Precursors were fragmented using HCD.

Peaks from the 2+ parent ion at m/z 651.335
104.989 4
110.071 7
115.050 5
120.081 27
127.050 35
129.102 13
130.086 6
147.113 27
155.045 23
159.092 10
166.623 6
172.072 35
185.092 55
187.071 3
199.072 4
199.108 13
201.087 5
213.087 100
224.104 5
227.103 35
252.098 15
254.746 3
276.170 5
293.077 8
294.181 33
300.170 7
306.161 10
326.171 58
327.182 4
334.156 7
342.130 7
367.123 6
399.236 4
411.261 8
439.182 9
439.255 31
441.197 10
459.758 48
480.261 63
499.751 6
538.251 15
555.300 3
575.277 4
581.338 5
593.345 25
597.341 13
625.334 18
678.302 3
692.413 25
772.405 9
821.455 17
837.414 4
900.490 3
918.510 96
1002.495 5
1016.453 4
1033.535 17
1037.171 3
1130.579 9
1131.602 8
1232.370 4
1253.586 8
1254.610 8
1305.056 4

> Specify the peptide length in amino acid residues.
11 residues.

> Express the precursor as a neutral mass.
The calculation (m/z − 1.00728) × 2 returns 1300.655 Da.

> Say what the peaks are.
- y1+, 147.113
- y2+, 294.181
- y3+, 480.261
- y4+, 593.345
- y5+, 692.413
- y6+, 821.455
- y7+, 918.510
- y7++, 459.758
- y8+, 1033.535
- y9+, 1130.579
- b2+, 172.072
- y1-H2O+, 129.102
- y1-NH3+, 130.086
- y2-H2O+, 276.170
- y7-H2O+, 900.490
- b2-NH3+, 155.045
- b3-NH3+, 252.098
- b4-NH3+, 367.123
- int. PD-CO, 185.092
- int. PE-CO, 199.108
- int. PD, 213.087
- int. PE, 227.103
- int. IW, 300.170
- int. WF-CO, 306.161
- int. PEV, 326.171
- int. WF, 334.156
- int. DPE, 342.130
- int. VIW, 399.236
- int. PDPE, 439.182
- int. PEVI, 439.255
- int. DPEV, 441.197
- int. PDPEV, 538.251
- int. PEVIW, 625.334
- int. PEVIWF, 772.405
- imm. F, 120.081
- imm. W, 159.092

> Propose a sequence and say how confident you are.
GNPDPEVIWFK
Est. probability: 99%

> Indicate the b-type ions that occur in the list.
b2.

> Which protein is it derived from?
Myomesin-2 (MYOM2, P54296), residues 1370 to 1380.

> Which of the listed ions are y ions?
y1, y2, y3, y4, y5, y6, y7, y8 and y9.